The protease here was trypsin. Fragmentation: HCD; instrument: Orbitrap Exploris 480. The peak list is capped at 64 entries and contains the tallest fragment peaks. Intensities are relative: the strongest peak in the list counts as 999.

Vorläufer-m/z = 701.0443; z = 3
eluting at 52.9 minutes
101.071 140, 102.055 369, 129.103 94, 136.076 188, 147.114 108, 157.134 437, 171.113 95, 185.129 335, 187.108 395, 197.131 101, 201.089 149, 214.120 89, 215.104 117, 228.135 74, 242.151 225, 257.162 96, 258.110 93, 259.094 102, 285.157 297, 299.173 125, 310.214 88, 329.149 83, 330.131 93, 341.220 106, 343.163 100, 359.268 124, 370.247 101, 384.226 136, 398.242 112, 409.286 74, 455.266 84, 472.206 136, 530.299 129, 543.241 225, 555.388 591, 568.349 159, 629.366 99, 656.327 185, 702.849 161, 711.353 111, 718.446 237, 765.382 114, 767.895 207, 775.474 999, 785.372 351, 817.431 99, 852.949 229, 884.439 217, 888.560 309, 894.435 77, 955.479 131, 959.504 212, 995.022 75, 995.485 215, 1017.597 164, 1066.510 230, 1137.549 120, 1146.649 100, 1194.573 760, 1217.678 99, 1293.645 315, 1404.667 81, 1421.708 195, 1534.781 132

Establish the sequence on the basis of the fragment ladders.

In neutral form, the 3+ precursor at m/z 701.0443 has a mass of 2100.111 Da.

Series: y; read from: C-terminus; start: water plus a proton (19.018):
y1 147.114: +128.096 = K
y3 359.268: +212.154 = a gap consistent with L/I + V
y5 555.388: +196.120 = a gap consistent with P + V
y6 718.446: +163.058 = Y
y7 775.474: +57.028 = G
y8 888.560: +113.086 = L/I
y9 1017.597: +129.037 = E
y10 1146.649: +129.052 = E
y11 1217.678: +71.029 = A
MH+ exceeds the last y ion by 883.44, corresponding to an unread stretch

We read the b series from the N-terminus, starting from a proton (1.007):
b2 215.104: +214.097 = a gap consistent with D + V
b3 343.163: +128.059 = Q
b4 472.206: +129.043 = E
b5 543.241: +71.035 = A
b6 656.327: +113.086 = L/I
b7 785.372: +129.045 = E
b8 884.439: +99.067 = V
b9 955.479: +71.040 = A

So far the sequence reads (214.097 Da)QEALEVAEELGY(196.120 Da)(212.154 Da)K, with masses in place of the unread parts. Any L could be I.

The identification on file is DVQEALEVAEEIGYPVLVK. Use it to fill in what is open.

The gap of 214.097 is DV, calculated 214.095.
The gap of 196.120 is PV, calculated 196.121.
The gap of 212.154 is LV, calculated 212.152.
Calculated mass 2100.099 Da; observed 2100.111 Da.

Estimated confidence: 99%
Marked peaks: imm. Q at 101.07 | imm. E at 102.06 | y1-H2O at 129.10 | imm. Y at 136.08 | y1 at 147.11 | internal-VA at 171.11 | a2 at 187.11 | internal-PV at 197.13 | internal-EA at 201.09 | b2 at 215.10 | internal-VQ at 228.14 | internal-QE at 258.11 | internal-EE at 259.09 | internal-PVL at 310.21 | internal-QEA at 329.15 | internal-AEE at 330.13 | b3 at 343.16 | y3 at 359.27 | b4 at 472.21 | b5 at 543.24 | y5 at 555.39 | b6 at 656.33 | y6 at 718.45 | y7 at 775.47 | b7 at 785.37 | b8 at 884.44 | y8 at 888.56 | b9 at 955.48 | y9 at 1017.60 | b10-H2O at 1066.51 | y10 at 1146.65 | y11 at 1217.68
Likely also present: LAGGVAVIQVGAATETEMKEK (3+, m/z 701.38): b2 at 185.13 | b3 at 242.15 | b4 at 299.17 | b5 at 398.24 | b7 at 568.35 | y6 at 765.38 | y10 at 1137.55 | y11 at 1194.57 | y12 at 1293.65 | y13 at 1421.71 | y14 at 1534.78